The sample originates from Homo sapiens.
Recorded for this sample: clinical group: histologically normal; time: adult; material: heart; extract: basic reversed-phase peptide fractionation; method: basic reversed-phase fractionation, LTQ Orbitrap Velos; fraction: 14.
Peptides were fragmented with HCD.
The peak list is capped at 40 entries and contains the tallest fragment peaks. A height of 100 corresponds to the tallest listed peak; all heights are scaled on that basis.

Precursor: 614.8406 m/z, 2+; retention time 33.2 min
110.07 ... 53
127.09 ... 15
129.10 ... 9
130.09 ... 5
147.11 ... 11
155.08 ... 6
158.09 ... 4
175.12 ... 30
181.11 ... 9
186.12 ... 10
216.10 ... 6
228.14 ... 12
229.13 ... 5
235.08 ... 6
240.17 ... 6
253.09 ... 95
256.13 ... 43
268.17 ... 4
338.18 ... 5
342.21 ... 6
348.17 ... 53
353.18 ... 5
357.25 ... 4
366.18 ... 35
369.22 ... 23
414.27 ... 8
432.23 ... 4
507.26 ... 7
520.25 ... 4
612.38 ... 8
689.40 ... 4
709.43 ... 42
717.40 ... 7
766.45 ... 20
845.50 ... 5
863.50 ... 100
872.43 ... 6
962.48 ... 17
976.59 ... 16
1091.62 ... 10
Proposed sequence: HDIPGPPTGPIK (prob. 99%)
Chemical formula: C56H89N15O16 | Calculated monoisotopic mass: 1227.6612 Da | Share of listed intensity explained: 83% | Protein: Titin (TTN, Q8WZ42) | Protein's organism: Homo sapiens | Residues whose order the peaks leave open: P7-T8, P10-I11
Assignments: 147.11: y(1) | 357.25: y(3) | 414.27: y(4) | 612.38: y(6) | 709.43: y(7) | 766.45: y(8) | 863.50: y(9) | 976.59: y(10) | 1091.62: y(11) | 253.09: b(2) | 366.18: b(3) | 520.25: b(5) | 872.43: b(9) | 129.10: y(1)-H2O | 130.09: y(1)-NH3 | 845.50: y(9)-H2O | 235.08: b(2)-H2O | 348.17: b(3)-H2O | 338.18: a(3) | 127.09: int. PG-CO | 155.08: int. PG | 256.13: int. PTG | 268.17: int. IPG | 353.18: int. GPPT | 369.22: int. TGPI | 507.26: int. PGPPTG | 110.07: imm(H)